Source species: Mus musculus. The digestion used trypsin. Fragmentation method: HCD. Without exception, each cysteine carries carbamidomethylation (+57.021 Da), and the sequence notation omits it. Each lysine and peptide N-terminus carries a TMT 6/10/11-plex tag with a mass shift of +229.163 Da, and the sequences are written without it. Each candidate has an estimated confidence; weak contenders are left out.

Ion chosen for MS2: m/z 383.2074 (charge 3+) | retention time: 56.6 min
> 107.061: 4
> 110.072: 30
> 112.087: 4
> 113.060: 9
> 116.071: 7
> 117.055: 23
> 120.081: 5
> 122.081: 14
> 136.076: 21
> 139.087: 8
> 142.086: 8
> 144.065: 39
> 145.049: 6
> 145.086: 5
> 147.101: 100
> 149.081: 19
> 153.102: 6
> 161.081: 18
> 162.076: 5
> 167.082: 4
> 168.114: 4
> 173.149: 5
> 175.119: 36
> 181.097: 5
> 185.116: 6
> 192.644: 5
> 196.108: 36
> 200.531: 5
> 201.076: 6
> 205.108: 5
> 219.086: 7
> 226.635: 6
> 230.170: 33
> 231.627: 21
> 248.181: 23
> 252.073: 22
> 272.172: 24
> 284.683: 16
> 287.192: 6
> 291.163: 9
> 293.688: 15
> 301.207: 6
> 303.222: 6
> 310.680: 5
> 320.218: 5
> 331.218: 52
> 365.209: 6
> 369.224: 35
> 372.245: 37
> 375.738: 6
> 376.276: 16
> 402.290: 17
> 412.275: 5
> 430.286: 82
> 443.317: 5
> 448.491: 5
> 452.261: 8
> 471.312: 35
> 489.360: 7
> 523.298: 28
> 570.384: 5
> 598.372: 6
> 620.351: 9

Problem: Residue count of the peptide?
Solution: 8 residues.

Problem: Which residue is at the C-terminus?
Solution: Arginine (R).

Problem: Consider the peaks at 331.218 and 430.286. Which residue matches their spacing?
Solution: The peaks are 99.068 apart, matching valine (V) with residue mass 99.068.

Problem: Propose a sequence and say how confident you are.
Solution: TVPAT(ph)PPR
Estimated probability: 99%

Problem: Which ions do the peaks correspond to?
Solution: 112.087 immonium R-NH3, 175.119 y1, 185.116 y3++, 226.635 y4-H3PO4++, 230.170 whole tag, 272.172 y2, 303.222 a1, 310.680 y6-H3PO4++, 331.218 b1, 369.224 y3, 402.290 a2, 412.275 b2-H2O, 430.286 b2, 452.261 y4-H3PO4, 523.298 y5-H3PO4, 570.384 a4, 598.372 b4, 620.351 y6-H3PO4

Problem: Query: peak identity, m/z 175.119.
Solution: The peak at m/z 175.119 comes from y1, that is, the last residue (R), charge 1+.

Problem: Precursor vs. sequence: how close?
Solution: The calculated m/z is 383.2073, so the error is +0.2 ppm.

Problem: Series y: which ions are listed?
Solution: y1, y2 and y3.